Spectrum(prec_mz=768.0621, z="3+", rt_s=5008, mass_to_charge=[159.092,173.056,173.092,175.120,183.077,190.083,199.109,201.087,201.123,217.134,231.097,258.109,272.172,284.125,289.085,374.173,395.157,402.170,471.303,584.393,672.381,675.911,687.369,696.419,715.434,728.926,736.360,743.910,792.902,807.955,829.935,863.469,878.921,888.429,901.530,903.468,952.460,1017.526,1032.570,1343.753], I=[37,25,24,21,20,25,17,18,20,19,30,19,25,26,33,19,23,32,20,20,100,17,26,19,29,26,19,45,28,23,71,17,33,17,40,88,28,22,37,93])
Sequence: EATEEQSALPTLMSVMLAKPR [firm, 99%]
Matched intensity: 48%
Source protein: Serine/threonine-protein kinase tousled-like 2 (TLK2, Q86UE8)
Precursor neutral mass: 2301.164 Da
Stretches of unproven order: E1-A2, T3-Q6, S7-A8, P10-L12, S14-V15, A18-K19
Fragment annotation:
- a(2), 173.092
- y(1), 175.120
- b(2)-H2O, 183.077
- int. PT, 199.109
- b(2), 201.087
- int. TE, 231.097
- int. EQ, 258.109
- y(2), 272.172
- b(3)-H2O, 284.125
- y(4), 471.303
- y(5), 584.393
- y(12) 2+, 672.381
- y(6), 715.434
- y(13) 2+, 728.926
- y(15) 2+, 807.955
- y(16)-NH3 2+, 863.469
- y(8), 901.530
- y(9), 1032.570
- y(12), 1343.753

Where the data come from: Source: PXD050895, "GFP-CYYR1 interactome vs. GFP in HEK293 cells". In terms of species, the sample is from Homo sapiens. The sample: strain: HEK293; material: cell lysate; extract: GFP-Trap affinity pull-down. Peptides were generated by digestion with trypsin. Which instrument and fragmentation? Q Exactive HF-X and HCD.